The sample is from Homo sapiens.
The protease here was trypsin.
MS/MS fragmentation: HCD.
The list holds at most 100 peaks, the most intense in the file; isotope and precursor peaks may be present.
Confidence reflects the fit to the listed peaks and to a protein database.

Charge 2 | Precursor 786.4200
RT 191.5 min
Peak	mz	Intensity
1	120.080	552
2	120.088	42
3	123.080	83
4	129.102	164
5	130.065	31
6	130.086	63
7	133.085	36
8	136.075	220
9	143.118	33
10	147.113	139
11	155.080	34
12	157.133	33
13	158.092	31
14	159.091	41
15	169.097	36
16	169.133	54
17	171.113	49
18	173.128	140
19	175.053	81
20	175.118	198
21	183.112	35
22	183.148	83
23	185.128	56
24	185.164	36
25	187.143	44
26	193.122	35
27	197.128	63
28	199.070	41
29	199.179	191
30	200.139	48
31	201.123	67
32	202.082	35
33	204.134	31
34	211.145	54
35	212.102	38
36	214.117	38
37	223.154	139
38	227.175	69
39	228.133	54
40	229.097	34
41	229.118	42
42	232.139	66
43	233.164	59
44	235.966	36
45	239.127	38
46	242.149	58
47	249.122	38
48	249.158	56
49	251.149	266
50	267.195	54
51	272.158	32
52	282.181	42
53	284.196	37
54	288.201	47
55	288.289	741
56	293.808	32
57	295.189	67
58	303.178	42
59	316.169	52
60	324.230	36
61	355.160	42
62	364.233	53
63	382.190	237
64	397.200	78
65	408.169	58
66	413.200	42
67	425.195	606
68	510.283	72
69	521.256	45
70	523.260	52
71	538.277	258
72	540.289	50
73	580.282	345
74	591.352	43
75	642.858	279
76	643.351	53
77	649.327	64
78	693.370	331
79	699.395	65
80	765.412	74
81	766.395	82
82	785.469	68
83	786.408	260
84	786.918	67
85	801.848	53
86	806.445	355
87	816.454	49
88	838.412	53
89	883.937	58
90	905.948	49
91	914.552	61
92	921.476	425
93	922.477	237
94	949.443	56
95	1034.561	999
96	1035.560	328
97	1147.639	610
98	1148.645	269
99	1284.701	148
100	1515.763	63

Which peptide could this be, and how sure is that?
1) [Carbamyl]-MLHLLDIIGGSFGR - very strong

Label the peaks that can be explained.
[(175.12, "y1 +R"), (232.14, "y2 +G"), (523.26, "y5 +GSF"), (580.28, "y6 +G"), (693.37, "y7 +I"), (806.45, "y8 +I"), (921.48, "y9 +D"), (1034.56, "y10 +L"), (1147.64, "y11 +L"), (1284.70, "y12 +H"), (642.86, "y12(2+)"), (699.40, "y13(2+) +L"), (175.05, "b1 +[Carbamyl]-M"), (425.20, "b3 +LH"), (538.28, "b4 +L"), (766.40, "b6 +LD"), (158.09, "y1-NH3"), (397.20, "a3"), (510.28, "a4"), (143.12, "int(IG-CO)"), (171.11, "int(IG)"), (199.18, "int(LL-CO)"), (201.12, "int(LD-CO)"), (202.08, "int(GGS)"), (223.15, "int(LH-CO)"), (227.18, "int(LL)"), (228.13, "int(IGG)"), (229.12, "int(LD)"), (251.15, "int(LH)"), (284.20, "int(IIG)"), (364.23, "int(LHL)"), (120.08, "Imm-F"), (922.48, "y9+i"), (1035.56, "y10+i"), (1148.65, "y11+i")]

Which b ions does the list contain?
b1, b3, b4 and b6.

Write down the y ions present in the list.
y1, y2, y5, y6, y7, y8, y9, y10, y11, y12 and y13.